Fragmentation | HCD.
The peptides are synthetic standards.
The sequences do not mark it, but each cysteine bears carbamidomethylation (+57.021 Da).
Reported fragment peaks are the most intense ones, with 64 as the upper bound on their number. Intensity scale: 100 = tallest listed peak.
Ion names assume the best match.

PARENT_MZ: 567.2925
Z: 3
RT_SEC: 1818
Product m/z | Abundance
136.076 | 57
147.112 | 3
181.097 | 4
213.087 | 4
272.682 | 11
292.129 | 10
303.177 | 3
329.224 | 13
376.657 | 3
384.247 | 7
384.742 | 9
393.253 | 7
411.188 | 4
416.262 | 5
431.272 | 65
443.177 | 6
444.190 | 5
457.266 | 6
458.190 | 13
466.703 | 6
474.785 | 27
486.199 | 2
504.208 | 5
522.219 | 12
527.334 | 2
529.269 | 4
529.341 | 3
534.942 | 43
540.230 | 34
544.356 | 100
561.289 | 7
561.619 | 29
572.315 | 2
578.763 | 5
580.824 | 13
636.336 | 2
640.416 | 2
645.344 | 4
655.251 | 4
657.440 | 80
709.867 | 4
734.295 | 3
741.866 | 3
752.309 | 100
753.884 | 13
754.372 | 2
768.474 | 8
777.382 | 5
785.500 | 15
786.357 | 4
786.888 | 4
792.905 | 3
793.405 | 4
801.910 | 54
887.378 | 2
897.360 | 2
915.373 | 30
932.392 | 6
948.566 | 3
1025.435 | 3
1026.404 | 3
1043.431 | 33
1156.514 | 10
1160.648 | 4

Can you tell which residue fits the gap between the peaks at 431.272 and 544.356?
The difference is 113.084, which corresponds to leucine or isoleucine (L/I), residue mass 113.084.

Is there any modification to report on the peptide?
None.

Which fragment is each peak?
544.356 y5 | 752.309 b7 | 657.440 y6 | 431.272 y4 | 136.076 Y immonium | 801.910 y14^2+ | 534.942 y14^3+ | 540.230 b5 | 1043.431 b9 | 915.373 b8 | 561.619 parent-NH3^3+ | 474.785 y8^2+ | 785.500 y7 | 329.224 y6^2+ | 580.824 y10^2+ | 522.219 b5-H2O | 272.682 y5^2+ | 292.129 int YQ | 1156.514 b10 | 384.742 y7-NH3^2+ | 768.474 y7-NH3 | 561.289 parent-H2O^3+ | 393.253 y7^2+ | 443.177 int PSEE | 504.208 int PDYQ | 777.382 b14^2+ | 411.188 b4 | 1160.648 y10 | 793.405 y14-H2O^2+ isotope | 709.867 y12^2+ | 213.087 int PD | 645.344 y11^2+ | 948.566 y8 | 741.866 b13^2+ | 734.295 b7-H2O | 147.112 y1 | 1026.404 b9-NH3 | 792.905 y14-H2O^2+ | 887.378 a8 | 640.416 y6-NH3 | 897.360 b8-H2O | 636.336 y11-H2O^2+ | 527.334 y5-NH3 | 572.315 y10-NH3^2+

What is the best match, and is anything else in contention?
{"PPSEEPDYQLLGRAK": 0.99}